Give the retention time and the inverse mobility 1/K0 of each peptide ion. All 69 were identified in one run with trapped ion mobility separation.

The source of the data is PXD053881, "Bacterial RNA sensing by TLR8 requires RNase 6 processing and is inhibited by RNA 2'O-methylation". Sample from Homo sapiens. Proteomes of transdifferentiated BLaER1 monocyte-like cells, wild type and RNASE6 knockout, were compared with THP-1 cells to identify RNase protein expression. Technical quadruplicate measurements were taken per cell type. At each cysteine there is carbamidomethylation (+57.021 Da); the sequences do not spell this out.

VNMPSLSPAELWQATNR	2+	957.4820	82.3	1.138
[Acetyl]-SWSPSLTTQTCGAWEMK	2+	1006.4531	81.7	1.194
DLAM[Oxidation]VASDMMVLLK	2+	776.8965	95.2	1.058
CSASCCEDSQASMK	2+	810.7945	7.7	1.032
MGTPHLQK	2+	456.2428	8.9	0.798
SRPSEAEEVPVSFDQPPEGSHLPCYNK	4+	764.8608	56.1	0.973
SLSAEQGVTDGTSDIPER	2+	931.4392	52.6	1.178
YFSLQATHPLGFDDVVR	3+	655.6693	73.6	0.884
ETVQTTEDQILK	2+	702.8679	38.1	0.991
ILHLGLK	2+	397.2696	31.3	0.768
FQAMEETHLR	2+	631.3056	25.1	0.949
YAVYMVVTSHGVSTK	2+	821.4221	49.3	1.105
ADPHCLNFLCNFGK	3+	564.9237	68.6	0.804
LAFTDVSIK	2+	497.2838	56.6	0.825
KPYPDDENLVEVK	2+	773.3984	34.5	1.015
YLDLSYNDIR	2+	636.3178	60.5	0.962
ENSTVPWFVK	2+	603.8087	64.5	0.886
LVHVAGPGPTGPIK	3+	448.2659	29.6	0.730
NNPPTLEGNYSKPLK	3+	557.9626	29.0	0.868
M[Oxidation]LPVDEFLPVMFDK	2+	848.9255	89.8	1.085
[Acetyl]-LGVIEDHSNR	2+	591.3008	26.2	0.928
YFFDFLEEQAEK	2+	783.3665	85.8	1.029
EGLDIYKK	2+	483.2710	18.4	0.830
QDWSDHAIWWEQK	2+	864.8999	65.3	1.069
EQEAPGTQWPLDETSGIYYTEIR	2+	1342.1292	82.1	1.332
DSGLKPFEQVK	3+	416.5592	32.2	0.715
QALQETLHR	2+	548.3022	12.7	0.875
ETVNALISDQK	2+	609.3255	35.4	0.926
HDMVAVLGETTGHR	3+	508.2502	30.4	0.808
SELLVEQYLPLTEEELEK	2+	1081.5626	87.1	1.219
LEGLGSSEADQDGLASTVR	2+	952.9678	52.0	1.126
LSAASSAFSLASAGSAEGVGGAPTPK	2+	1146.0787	67.4	1.237
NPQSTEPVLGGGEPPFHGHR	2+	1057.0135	31.4	1.171
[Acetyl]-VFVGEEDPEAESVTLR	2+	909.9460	77.5	1.107
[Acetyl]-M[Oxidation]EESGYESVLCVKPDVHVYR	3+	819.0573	67.4	0.965
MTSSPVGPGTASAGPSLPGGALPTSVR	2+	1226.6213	67.5	1.273
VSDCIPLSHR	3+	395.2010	20.0	0.707
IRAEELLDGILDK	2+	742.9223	77.9	1.013
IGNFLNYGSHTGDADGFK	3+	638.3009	56.6	0.843
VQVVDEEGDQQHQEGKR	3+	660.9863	7.9	0.859
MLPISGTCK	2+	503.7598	25.4	0.828
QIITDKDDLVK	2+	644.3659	28.0	0.944
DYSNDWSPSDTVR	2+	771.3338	45.9	1.007
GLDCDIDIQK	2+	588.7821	37.4	0.901
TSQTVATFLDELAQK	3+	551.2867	84.4	0.829
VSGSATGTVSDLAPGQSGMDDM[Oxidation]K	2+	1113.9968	40.7	1.214
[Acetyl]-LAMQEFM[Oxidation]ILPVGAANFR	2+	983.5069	90.1	1.158
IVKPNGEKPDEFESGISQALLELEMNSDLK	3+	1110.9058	87.8	1.068
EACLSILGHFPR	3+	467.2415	65.8	0.794
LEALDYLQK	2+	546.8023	56.2	0.866
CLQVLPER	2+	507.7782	34.9	0.839
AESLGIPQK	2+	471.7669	23.3	0.815
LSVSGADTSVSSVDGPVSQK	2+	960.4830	45.8	1.118
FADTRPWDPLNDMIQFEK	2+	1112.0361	84.5	1.226
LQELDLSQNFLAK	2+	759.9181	73.5	1.028
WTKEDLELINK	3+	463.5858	46.9	0.719
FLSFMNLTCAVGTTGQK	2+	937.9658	83.3	1.143
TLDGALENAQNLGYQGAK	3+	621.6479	75.3	0.870
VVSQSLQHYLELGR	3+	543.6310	62.6	0.824
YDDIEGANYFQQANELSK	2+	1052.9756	67.4	1.173
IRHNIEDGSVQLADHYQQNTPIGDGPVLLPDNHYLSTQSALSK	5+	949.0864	72.0	1.049
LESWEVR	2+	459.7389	29.9	0.802
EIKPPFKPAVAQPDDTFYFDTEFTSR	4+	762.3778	76.7	0.893
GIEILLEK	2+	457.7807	60.1	0.801
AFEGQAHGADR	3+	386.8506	4.4	0.742
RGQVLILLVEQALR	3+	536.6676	89.2	0.854
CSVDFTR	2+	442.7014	18.0	0.797
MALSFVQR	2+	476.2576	47.5	0.823
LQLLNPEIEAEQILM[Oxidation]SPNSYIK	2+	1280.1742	90.4	1.315